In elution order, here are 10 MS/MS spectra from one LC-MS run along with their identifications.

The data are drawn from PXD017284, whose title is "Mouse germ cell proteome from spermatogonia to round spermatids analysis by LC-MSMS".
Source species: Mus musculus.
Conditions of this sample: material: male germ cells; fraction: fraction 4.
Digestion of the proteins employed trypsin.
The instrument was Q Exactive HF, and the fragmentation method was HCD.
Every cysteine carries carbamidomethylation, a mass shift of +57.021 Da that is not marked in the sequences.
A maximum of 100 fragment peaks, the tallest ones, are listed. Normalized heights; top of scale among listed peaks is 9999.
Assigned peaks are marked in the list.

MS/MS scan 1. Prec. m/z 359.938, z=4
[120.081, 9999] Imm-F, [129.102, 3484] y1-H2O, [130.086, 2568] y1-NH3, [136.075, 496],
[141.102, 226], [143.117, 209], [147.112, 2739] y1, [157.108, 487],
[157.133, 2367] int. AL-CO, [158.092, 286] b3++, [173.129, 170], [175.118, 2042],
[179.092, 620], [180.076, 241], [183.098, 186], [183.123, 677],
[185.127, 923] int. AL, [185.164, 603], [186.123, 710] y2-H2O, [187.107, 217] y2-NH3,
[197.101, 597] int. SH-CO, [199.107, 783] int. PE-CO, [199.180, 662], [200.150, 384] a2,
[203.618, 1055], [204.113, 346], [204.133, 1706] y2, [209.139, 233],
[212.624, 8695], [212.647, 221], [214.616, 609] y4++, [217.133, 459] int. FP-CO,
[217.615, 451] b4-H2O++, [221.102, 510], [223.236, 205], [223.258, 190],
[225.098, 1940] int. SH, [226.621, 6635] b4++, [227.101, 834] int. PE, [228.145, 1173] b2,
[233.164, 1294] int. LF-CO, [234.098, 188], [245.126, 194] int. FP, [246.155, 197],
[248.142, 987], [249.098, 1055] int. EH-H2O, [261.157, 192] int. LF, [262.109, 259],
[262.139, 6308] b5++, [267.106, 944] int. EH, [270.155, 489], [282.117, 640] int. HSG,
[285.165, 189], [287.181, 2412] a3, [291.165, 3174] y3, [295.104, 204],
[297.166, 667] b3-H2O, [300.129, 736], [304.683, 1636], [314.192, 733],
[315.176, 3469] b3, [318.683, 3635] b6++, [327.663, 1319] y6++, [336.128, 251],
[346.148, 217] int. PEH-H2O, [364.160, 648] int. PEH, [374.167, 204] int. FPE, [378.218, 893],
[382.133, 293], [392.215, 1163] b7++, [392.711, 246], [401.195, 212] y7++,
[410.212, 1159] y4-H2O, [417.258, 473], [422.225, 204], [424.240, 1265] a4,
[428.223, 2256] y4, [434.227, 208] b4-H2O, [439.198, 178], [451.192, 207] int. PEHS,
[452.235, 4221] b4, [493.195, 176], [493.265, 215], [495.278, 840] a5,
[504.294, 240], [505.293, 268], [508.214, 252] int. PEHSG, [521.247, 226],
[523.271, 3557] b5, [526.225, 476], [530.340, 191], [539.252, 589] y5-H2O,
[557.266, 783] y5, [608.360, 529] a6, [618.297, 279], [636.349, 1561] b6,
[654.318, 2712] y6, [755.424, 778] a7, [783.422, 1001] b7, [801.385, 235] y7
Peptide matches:
- RASHALFPEHSGK: 99%
Mods: none

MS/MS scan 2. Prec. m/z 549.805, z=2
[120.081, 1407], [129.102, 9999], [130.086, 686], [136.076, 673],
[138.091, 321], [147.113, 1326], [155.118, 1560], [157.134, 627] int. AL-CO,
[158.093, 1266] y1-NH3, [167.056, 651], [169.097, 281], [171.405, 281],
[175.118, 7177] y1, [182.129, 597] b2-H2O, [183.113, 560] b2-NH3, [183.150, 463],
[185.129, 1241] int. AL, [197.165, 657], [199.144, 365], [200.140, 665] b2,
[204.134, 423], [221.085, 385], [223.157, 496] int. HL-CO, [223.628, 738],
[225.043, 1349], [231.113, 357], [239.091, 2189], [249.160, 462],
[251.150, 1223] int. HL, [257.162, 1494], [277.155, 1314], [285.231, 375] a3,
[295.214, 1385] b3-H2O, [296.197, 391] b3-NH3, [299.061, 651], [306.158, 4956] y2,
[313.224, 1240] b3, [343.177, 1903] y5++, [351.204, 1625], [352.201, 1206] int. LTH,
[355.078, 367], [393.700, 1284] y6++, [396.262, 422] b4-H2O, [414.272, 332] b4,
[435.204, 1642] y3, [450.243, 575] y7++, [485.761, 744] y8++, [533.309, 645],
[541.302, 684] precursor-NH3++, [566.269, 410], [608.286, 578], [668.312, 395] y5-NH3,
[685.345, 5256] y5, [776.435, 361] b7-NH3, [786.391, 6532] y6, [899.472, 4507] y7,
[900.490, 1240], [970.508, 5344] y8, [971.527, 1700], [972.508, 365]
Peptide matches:
- KALTHLEMR: 99%
Mods: none

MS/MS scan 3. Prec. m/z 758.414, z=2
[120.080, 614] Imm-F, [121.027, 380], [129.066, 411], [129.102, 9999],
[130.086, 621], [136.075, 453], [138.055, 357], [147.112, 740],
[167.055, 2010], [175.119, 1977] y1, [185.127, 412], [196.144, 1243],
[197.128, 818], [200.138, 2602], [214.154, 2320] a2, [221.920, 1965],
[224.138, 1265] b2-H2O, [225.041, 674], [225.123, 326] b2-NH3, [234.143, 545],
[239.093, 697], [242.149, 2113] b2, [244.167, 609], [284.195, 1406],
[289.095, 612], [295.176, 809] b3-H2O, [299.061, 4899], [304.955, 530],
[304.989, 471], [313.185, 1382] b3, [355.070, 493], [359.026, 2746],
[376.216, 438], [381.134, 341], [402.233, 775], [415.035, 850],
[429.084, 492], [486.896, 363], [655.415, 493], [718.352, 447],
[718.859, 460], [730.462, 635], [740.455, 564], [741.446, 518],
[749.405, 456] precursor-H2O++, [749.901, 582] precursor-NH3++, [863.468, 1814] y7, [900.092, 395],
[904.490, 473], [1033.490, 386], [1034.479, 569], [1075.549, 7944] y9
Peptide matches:
- QLAKPDNTLFVNR: 90%
Mods: none

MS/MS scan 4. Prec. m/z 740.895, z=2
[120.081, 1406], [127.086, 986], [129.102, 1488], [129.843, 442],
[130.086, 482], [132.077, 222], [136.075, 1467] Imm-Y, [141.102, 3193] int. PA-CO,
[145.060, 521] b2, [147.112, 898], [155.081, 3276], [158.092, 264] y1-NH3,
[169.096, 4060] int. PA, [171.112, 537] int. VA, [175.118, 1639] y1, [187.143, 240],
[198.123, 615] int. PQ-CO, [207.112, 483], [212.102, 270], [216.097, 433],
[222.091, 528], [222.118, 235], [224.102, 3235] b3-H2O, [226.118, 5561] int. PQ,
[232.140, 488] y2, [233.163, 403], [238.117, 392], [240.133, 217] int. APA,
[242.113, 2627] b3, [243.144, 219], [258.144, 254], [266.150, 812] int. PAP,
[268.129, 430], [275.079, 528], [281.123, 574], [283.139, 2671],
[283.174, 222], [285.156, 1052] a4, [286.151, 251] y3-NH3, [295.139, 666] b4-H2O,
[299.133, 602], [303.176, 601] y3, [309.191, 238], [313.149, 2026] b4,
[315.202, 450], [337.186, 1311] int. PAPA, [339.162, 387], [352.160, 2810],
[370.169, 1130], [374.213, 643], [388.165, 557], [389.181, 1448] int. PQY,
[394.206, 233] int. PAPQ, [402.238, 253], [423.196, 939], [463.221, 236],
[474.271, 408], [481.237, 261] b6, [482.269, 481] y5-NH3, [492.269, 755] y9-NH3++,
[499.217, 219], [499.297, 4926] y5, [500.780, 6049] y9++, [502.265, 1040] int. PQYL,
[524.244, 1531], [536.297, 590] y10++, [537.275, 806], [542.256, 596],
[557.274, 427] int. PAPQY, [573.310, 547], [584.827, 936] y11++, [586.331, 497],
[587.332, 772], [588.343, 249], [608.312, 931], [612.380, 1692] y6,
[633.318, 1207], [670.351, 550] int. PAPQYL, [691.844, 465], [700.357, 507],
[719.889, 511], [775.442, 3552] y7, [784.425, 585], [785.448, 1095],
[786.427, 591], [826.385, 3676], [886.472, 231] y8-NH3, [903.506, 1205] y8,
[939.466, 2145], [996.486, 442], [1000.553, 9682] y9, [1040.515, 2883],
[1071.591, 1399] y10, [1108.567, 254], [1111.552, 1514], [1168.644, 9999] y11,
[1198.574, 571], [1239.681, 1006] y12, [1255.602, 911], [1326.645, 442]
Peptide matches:
- GSPAPAPQYLPVAGR: 99%
Mods: none

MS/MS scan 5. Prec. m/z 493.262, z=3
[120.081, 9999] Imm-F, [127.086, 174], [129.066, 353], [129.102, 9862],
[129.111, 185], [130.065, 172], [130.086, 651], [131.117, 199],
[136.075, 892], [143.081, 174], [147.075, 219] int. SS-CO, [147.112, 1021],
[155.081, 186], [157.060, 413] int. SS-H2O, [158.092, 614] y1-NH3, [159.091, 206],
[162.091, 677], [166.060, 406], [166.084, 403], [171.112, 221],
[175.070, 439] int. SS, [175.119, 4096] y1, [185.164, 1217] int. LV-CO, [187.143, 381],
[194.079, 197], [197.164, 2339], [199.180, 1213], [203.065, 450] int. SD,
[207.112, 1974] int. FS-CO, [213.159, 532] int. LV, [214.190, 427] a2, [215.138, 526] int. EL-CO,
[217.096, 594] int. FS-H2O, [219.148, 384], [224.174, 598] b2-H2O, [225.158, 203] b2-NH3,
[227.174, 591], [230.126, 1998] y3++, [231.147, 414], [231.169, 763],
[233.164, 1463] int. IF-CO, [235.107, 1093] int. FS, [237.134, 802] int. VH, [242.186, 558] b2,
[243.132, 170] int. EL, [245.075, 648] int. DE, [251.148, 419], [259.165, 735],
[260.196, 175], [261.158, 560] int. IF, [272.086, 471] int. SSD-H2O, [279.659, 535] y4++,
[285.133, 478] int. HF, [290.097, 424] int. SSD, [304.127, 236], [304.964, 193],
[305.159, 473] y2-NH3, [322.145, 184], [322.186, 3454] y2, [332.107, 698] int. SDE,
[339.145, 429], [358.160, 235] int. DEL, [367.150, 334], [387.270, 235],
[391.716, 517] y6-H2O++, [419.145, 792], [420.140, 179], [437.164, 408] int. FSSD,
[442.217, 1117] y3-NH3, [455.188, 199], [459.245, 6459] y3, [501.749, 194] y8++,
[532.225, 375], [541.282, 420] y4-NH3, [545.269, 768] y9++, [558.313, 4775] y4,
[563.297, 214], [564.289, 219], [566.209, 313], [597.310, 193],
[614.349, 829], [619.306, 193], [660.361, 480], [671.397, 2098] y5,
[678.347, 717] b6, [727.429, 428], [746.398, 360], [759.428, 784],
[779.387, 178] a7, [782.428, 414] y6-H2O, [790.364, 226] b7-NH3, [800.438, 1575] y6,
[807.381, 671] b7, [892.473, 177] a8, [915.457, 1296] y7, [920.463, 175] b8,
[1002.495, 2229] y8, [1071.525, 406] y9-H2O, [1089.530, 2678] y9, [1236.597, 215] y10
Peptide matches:
- KIFSSDELVHFR: 99%
Mods: none

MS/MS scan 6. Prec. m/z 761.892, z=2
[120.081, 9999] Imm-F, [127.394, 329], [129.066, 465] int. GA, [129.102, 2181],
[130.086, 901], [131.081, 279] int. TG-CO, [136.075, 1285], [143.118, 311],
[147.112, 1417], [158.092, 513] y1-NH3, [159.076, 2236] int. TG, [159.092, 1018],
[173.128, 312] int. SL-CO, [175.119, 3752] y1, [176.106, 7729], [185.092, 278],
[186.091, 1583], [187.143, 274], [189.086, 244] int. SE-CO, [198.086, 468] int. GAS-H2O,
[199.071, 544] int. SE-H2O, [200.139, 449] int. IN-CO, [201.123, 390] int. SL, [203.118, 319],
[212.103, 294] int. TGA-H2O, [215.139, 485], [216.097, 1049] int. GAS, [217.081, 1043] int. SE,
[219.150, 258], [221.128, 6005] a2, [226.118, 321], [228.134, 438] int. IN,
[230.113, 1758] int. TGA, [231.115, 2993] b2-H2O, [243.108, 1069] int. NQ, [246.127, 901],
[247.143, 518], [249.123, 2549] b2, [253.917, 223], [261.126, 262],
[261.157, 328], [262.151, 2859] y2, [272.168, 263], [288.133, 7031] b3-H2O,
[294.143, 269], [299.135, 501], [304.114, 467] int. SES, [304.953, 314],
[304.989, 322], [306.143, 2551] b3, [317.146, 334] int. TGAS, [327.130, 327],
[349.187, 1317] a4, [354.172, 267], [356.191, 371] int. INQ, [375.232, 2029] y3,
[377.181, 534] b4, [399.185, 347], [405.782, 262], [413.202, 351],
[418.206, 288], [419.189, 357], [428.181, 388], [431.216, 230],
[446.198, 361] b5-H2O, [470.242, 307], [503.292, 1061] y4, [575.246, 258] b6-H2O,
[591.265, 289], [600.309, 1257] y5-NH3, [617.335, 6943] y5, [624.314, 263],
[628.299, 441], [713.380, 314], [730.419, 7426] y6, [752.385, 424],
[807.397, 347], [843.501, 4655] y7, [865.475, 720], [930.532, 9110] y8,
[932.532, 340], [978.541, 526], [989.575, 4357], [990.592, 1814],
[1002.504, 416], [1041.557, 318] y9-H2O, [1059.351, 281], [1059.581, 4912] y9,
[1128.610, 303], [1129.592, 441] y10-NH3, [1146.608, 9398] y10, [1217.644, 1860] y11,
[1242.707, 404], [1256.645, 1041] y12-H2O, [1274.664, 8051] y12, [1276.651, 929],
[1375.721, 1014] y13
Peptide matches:
- FTGASESLINQISR: 99%
Mods: none

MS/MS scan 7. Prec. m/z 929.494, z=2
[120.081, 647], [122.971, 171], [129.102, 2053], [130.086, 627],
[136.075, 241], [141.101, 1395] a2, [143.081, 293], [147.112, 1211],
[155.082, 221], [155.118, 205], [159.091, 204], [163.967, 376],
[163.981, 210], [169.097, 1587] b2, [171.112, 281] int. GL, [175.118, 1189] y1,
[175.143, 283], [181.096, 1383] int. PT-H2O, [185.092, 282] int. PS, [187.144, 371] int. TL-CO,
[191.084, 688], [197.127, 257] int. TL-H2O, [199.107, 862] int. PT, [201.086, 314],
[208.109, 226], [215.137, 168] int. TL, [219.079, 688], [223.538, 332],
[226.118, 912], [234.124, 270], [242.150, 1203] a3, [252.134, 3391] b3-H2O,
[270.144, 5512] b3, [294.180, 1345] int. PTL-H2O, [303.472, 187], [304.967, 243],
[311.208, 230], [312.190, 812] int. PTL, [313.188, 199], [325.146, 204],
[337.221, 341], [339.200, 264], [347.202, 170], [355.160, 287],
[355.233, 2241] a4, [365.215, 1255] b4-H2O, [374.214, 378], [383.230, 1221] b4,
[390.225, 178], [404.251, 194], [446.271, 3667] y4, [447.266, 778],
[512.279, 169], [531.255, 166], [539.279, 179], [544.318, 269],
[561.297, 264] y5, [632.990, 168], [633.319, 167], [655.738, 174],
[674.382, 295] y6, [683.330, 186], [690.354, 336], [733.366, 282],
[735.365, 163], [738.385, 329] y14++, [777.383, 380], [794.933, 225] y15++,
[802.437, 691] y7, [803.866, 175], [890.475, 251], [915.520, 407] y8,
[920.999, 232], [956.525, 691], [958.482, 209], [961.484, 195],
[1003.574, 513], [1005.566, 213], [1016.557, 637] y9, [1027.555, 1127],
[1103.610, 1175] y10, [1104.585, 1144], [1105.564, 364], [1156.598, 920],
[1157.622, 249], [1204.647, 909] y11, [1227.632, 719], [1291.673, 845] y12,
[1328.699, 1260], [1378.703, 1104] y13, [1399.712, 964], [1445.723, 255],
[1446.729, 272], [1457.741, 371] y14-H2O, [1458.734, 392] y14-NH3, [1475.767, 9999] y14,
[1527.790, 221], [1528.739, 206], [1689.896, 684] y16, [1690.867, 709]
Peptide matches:
- APTLPSSTSTLQLDGLTR: 99%
Mods: none

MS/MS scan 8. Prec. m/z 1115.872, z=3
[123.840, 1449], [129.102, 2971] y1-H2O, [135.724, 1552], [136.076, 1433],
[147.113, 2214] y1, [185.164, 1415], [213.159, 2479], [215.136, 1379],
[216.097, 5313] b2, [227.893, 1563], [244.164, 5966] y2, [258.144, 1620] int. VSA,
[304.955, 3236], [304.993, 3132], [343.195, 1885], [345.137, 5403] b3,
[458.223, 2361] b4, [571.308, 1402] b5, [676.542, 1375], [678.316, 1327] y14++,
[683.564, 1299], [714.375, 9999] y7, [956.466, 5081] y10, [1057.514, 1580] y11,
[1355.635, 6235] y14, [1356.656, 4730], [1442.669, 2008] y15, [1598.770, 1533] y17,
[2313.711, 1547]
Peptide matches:
- SQEILSQGNPFMGVSATGVSPSNTGGQPSQSAPK: 90%
Mods: none

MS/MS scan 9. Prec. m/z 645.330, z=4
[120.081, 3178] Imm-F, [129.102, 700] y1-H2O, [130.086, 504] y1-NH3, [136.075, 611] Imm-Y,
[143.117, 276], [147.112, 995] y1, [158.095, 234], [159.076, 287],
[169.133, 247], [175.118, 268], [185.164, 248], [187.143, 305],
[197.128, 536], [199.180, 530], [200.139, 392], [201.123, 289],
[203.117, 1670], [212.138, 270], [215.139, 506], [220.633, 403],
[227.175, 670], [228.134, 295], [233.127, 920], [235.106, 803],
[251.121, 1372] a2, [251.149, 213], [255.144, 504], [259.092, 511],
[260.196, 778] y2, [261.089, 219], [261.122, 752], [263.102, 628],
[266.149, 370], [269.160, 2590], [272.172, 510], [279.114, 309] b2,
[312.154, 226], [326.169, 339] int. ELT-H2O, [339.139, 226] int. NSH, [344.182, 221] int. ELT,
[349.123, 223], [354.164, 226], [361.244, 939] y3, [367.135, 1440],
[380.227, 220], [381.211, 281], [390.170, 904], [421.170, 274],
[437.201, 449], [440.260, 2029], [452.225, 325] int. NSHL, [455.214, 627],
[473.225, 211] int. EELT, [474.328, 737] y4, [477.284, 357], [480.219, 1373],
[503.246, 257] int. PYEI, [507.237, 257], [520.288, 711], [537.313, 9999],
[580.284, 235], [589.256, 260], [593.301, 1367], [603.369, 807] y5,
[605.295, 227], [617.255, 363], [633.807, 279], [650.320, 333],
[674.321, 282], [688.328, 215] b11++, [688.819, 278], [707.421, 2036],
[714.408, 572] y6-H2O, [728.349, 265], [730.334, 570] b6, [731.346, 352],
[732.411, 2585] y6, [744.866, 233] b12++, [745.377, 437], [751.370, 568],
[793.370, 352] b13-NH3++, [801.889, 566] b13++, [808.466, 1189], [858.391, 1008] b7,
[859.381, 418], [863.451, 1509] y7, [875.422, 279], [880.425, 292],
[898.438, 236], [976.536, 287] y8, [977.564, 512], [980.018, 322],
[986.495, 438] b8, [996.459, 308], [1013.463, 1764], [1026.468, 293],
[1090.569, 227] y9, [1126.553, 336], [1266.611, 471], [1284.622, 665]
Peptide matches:
- FMNSHLQKPYEINLMEELTLK: 99%
Mods: none
Apparently also in the isolation window: DNHLLGTFDLTGIPPAPR, charge 3, m/z 645.34; its peaks: y1 at 175.118, y2 at 272.172, b3 at 367.135, y4 at 440.260, b4 at 480.219, y5 at 537.313, b5 at 593.301, b6 at 650.320, y7 at 707.421, b7 at 751.370, y8 at 808.466, b8 at 898.438, b9 at 1013.463, b10 at 1126.553, b12 at 1284.622

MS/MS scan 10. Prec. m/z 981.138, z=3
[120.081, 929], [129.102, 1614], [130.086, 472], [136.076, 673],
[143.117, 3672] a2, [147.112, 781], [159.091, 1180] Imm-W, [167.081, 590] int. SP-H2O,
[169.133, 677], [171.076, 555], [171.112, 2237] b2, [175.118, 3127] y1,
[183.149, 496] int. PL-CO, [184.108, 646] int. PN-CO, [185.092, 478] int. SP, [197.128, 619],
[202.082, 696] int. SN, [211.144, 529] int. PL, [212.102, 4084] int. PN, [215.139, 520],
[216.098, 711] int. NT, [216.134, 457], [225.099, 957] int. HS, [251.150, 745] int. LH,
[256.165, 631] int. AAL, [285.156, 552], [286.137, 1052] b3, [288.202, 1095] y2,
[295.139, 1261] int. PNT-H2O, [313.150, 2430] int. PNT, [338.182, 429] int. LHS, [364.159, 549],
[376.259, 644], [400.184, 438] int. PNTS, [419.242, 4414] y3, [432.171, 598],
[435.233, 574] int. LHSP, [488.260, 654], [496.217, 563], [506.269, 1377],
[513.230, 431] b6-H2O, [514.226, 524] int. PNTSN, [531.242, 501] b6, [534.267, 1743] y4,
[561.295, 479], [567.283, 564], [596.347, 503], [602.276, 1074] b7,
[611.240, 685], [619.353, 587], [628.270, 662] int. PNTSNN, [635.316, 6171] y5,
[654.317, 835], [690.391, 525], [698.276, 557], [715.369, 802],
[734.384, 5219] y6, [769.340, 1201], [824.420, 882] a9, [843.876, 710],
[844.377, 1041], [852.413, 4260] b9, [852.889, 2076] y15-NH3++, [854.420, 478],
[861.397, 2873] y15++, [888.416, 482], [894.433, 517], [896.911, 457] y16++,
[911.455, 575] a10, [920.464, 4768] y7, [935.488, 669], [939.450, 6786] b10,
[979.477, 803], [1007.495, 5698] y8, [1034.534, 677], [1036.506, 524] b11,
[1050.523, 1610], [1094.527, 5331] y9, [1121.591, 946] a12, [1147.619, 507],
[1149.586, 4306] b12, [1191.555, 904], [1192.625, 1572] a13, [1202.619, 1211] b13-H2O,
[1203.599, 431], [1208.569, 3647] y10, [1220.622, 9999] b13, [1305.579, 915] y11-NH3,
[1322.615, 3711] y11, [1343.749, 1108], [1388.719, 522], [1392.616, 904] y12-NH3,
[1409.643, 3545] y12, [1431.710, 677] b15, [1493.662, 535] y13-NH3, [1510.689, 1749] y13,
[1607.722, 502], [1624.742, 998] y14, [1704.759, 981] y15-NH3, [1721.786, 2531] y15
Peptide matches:
- AVDSSAALHSPLAPNTSNNSSWVTDMLR: 99%
Mods: none